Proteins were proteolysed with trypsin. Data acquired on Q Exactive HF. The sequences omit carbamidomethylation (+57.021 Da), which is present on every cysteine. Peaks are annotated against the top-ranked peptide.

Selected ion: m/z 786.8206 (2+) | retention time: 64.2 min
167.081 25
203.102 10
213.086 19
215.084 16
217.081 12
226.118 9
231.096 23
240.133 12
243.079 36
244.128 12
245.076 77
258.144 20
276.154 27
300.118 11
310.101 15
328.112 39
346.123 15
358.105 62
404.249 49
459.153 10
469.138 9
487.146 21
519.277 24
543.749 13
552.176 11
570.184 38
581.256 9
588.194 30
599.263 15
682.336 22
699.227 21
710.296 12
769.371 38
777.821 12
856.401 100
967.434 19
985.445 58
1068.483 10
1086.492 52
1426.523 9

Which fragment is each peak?
276.154 [y(2)+], 404.249 [y(3)+], 519.277 [y(4)+], 682.336 [y(5)+], 769.371 [y(6)+], 856.401 [y(7)+], 243.079 [b(2)+], 1426.523 [b(12)+], 258.144 [y(2)-H2O+], 699.227 [b(6)-H2O+], 215.084 [a(2)+], 777.821 [prec-H2O++], 328.112 [int ETD-H2O], 346.123 [int ETD]

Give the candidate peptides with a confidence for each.
[Gln->pyro-Glu]-QMEETDSSYDKEK, firm, 99%